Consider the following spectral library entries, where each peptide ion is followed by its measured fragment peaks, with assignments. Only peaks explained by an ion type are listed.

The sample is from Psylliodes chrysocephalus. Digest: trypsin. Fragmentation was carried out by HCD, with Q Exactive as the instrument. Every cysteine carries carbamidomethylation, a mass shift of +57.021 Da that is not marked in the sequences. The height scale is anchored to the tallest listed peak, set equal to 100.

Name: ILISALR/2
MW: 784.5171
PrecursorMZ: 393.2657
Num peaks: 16
86.097 100 imm L/I
157.134 12 internal AL-CO
158.092 2 y1-NH3+
173.128 2 internal IS-CO
175.119 18 y1+
183.113 4 internal IS-H2O
185.129 6 internal AL
199.180 53 a2+
201.123 5 internal IS
227.175 24 b2+
271.176 3 y2-NH3+
288.204 3 y2+
359.239 3 y3+
446.271 21 y4+
559.356 37 y5+
672.441 5 y6+
Reliability: 0.98

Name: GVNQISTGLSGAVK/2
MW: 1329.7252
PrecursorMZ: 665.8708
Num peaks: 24
129.102 35 a2+
130.086 5 y1-NH3+
147.113 11 y1+
157.097 17 b2+
243.109 59 internal NQ
246.181 6 y2+
271.140 19 b3+
374.240 11 y4+
382.171 7 b4-NH3+
399.198 20 b4+
461.272 14 y5+
484.291 6 a5+
495.255 6 b5-NH3+
512.283 9 b5+
521.799 5 y11-H2O++
631.378 18 y7+
657.354 3 precursor-NH3++
732.429 19 y8+
801.445 4 y9-H2O+
819.457 100 y9+
932.541 38 y10+
1043.578 5 y11-NH3+
1060.598 6 y11+
1174.642 3 y12+
Reliability: 0.99

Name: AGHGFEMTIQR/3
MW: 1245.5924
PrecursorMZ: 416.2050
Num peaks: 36
101.071 6 a2+
102.055 12 imm E
104.053 57 imm M
110.072 22 imm H
120.081 21 imm F
129.066 8 b2+
175.119 46 y1+
177.102 8 internal GF-CO
187.144 16 internal TI-CO
195.088 11 internal GH
197.128 9 internal TI-H2O
205.099 6 internal GF
208.634 8 y3++
215.139 22 internal TI
233.095 3 internal MT
242.150 3 internal IQ
259.157 7 y4++
266.124 14 b3+
286.149 22 y2-NH3+
300.131 9 b6++
303.177 88 y2+
323.146 16 b4+
407.169 4 b8-H2O++
410.202 13 precursor-H2O+++
442.221 11 a5+
470.214 17 b5+
499.297 6 y4-H2O+
517.310 100 y4+
571.265 9 a6+
581.244 7 b6-H2O+
599.258 55 b6+
630.344 6 y5-H2O+
648.346 19 y5+
712.283 3 b7-H2O+
730.297 11 b7+
813.334 8 b8-H2O+
Reliability: 0.99

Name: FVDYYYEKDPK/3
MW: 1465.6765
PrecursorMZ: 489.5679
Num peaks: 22
120.081 100 imm F
129.102 27 y1-H2O+
130.087 8 y1-NH3+
136.076 29 imm Y
147.113 26 y1+
219.149 65 a2+
226.155 19 y2-H2O+
240.134 3 internal EK-H2O
244.165 96 y2+
247.144 12 b2+
251.103 35 internal DY-CO
258.145 3 internal EK
279.098 14 internal DY
293.112 3 internal YE
299.139 5 internal YY-CO
327.134 4 internal YY
362.171 7 b3+
373.173 5 internal EKD
442.161 11 internal DYY
456.175 3 internal YYE
536.236 12 internal YEKD
779.396 6 y6+
Reliability: 0.95